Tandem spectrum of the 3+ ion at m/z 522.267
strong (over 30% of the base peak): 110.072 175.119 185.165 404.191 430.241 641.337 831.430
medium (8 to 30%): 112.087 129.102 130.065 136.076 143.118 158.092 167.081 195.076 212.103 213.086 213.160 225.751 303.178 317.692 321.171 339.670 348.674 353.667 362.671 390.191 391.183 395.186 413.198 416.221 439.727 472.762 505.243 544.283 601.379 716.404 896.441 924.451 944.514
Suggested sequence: EDSRVHTVPNPTGR
Confidence: 0.90
PTMs: none | Chemical formula: C64H105N23O23 | Bonds covered: 6 of 13 | Residues whose order the peaks leave open: E1-H6, P11-G13
Peak labels: 110.072 [imm(H)]; 112.087 [imm(R-NH3)]; 158.092 [y1-NH3]; 175.119 [y1]; 212.103 [int. PN]; 321.171 [y6++]; 353.667 [b6-H2O++]; 362.671 [b6++]; 404.191 [b7-H2O++]; 413.198 [b7++]; 430.241 [y4]; 544.283 [y5]; 641.337 [y6]; 924.451 [b8]

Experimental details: Sample from Streptomyces peucetius subsp. caesius. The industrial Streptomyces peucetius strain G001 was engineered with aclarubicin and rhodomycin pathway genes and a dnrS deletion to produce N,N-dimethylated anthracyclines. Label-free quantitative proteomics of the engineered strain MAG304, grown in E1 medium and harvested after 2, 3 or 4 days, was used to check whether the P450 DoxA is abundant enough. Digestion protease: trypsin. Data were collected with HCD fragmentation on Q Exactive HF.